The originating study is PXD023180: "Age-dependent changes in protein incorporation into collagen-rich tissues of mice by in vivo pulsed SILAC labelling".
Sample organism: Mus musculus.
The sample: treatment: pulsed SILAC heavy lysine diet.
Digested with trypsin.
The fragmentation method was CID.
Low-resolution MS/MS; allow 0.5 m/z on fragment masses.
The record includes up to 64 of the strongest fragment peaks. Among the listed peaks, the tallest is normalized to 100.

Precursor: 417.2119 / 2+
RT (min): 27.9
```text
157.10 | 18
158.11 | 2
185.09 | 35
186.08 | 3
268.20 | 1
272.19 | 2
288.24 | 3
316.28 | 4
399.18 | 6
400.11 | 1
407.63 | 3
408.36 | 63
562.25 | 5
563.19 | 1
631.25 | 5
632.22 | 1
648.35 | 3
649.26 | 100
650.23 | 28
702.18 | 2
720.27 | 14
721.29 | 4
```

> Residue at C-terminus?
Lysine, K.

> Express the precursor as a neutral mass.
832.409 Da, where the mass equals 2 times (m/z − 1.00728).

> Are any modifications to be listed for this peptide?
Yes, it has a heavy SILAC label on K7.

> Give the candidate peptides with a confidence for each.
LASYMDK(+6)
Estimated confidence: 0.99
Alternative assignments: none

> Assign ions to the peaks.
mz,ion
649.26,y5
408.36,precursor-H2O^2
185.09,b2
650.23,y5 13C
157.10,a2
720.27,y6
399.18,y3
562.25,y4
631.25,y5-H2O
721.29,y6 13C
316.28,y5-H2O^2
272.19,b3
268.20,y2
400.11,y3 13C
563.19,y4 13C

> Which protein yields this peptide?
Keratin, type I cytoskeletal 10 (Krt10, P02535), residues 155 to 161.

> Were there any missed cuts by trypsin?
Zero missed sites.